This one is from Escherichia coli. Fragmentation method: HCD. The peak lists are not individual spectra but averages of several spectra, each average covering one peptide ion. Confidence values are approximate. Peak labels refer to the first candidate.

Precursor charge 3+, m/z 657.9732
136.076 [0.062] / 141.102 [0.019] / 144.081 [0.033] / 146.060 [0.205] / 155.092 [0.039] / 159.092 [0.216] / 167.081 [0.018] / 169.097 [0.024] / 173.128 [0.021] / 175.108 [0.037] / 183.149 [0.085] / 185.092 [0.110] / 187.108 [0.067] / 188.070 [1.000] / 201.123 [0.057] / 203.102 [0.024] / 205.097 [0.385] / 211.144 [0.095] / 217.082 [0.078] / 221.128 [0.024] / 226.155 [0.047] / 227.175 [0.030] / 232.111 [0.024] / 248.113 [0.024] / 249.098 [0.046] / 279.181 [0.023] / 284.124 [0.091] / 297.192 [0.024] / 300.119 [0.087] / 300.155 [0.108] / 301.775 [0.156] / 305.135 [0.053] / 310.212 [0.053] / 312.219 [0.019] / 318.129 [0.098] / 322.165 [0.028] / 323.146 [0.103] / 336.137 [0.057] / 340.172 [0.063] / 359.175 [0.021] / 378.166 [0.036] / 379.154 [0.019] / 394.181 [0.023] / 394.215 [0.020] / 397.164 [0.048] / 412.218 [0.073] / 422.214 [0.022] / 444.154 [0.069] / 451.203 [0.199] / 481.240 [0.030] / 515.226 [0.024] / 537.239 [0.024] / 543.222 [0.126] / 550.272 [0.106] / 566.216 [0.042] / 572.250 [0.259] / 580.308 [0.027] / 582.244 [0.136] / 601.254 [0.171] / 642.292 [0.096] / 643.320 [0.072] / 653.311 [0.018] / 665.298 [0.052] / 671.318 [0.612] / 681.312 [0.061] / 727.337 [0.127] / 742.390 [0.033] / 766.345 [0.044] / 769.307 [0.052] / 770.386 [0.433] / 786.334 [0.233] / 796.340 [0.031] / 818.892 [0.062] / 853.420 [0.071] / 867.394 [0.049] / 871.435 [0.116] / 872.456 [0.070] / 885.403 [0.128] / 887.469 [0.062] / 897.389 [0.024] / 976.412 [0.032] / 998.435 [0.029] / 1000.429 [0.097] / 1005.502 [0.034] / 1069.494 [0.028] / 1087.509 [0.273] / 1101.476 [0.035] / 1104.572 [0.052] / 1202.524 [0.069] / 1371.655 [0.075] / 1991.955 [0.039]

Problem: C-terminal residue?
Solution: Tryptophan [W].

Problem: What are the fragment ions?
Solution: 141.102 internal PA-CO | 159.092 imm. W | 169.097 internal PA | 173.128 internal VT-CO | 175.108 internal TT-CO | 185.092 internal TT-H2O | 201.123 internal VT | 203.102 internal TT | 205.097 y1 | 217.082 internal TD | 226.155 b2 | 279.181 b3-H2O | 284.124 internal PAD | 297.192 b3 | 318.129 y2-H2O | 323.146 internal GQH | 336.137 y2 | 359.175 internal C(cam)VV | 394.181 internal QHQ | 397.164 internal HQM | 412.218 b4 | 422.214 internal VGQH | 444.154 internal PADC(cam) | 451.203 internal GQHQ | 543.222 internal PADC(cam)V | 572.250 b5 | 601.254 y4 | 642.292 y11-H2O++ | 643.320 a6 | 653.311 b6-H2O | 671.318 b6 | 742.390 a7 | 769.307 y6-NH3 | 770.386 b7 | 786.334 y6 | 818.892 b15++ | 853.420 b8-H2O | 871.435 b8 | 885.403 y7 | 1000.429 y8 | 1069.494 b10-H2O | 1087.509 b10 | 1101.476 y9 | 1202.524 y10 | 1371.655 b13

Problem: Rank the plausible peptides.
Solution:
1) KPADC(cam)VVTTDVGQHQMW (99%)

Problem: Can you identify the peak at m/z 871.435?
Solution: The annotation at m/z 871.435 is b8, which stands for the first 8 residues (KPADCVVT), charge 1+.

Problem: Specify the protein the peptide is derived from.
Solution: Acetolactate synthase isozyme 2 large subunit (ilvG, P0DP90), residues 365 to 381.

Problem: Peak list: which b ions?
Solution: b2, b3, b4, b5, b6, b7, b8, b10, b13 and b15.

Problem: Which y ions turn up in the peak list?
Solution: y1, y2, y4, y6, y7, y8, y9 and y10.